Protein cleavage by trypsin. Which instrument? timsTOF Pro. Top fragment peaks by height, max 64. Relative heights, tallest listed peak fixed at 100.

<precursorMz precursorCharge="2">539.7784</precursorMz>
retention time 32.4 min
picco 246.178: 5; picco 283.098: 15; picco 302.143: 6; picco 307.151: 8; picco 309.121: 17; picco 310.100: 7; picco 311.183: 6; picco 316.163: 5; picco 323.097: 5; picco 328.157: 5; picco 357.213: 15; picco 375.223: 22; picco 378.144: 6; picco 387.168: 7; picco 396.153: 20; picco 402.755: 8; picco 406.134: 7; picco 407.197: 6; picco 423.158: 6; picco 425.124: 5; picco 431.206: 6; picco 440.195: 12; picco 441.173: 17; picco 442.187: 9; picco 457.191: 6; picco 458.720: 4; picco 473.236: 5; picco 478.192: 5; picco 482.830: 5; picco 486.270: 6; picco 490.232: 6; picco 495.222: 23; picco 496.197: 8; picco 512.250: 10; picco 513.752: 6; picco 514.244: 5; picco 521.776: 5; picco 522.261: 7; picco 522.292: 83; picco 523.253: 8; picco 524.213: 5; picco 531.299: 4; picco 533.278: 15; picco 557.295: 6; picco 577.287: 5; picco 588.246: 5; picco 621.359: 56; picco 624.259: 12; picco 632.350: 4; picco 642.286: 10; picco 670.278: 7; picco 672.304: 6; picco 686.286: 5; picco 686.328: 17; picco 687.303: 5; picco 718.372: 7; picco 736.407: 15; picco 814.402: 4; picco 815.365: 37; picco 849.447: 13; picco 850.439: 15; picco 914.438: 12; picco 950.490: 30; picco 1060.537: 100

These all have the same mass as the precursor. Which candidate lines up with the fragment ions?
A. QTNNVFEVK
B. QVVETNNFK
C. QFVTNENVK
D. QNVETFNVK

A - QTNNVFEVK.

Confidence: confident
Marked peaks:
246.18 y2
311.18 y5++
316.16 a3
357.21 y3-H2O
375.22 y3
441.17 b4-NH3
490.23 int(NVFE)
522.29 y4
621.36 y5
686.33 b6-H2O
687.30 b6-NH3
718.37 y6-NH3
815.37 b7-H2O
849.45 y7
914.44 b8-H2O
950.49 y8